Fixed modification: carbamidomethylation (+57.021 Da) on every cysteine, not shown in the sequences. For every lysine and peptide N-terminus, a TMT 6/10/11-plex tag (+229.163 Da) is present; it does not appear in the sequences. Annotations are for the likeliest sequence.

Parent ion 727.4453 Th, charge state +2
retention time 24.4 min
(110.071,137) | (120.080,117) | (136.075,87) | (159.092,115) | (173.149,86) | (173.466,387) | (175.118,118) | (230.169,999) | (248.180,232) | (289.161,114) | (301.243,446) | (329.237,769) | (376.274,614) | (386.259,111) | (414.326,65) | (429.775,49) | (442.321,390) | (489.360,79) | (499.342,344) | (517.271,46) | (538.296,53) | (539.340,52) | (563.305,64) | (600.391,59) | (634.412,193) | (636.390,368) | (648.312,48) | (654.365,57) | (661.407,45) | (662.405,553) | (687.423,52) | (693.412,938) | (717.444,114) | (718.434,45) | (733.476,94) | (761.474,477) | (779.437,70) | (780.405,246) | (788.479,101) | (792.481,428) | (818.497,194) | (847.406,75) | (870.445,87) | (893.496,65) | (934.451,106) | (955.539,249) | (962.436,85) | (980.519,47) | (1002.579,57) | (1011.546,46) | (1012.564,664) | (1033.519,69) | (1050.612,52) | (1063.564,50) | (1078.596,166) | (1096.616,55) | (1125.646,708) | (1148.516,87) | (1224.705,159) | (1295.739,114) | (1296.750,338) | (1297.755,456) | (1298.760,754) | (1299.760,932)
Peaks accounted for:
y1 +K 376.274
y2 +Y 539.340
y3 +P 636.390
y4 +G 693.412
y5 +V 792.481
y6 +Y 955.539
y7 +G 1012.564
y8 +I 1125.646
b1 +V 329.237
b2 +I 442.321
b3 +G 499.342
b4 +Y 662.405
b5 +V 761.474
b6 +G 818.497
a1 301.243
a2 414.326
a4 634.412
a5 733.476
parent-H2O^2+ 718.434
Imm-Y 136.075
whole tag 230.169
Match: VIGYVGPYK
Confidence: 0.99
Competing matches: none in contention
Monoisotopic mass: 1452.8746 Da
Precursor mass error: +1.0 ppm
Cleavages seen: 8 of 8
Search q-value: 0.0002
Neutral mass: 1452.876 Da
Residues whose order the peaks leave open: none

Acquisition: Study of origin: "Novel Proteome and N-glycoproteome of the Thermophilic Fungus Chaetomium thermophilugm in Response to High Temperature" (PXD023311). The sample analysed here came from Thermochaetoides thermophila. Conditions of this sample: strain: CGMCC 3.17990; material: mycelium; medium: CCM medium; time: 3 days growth; temperature: 30, 50 and 55 °C mixed in one TMT set; fraction: 10. Proteins were subjected to digestion with trypsin. Measured on Q Exactive Plus (HCD).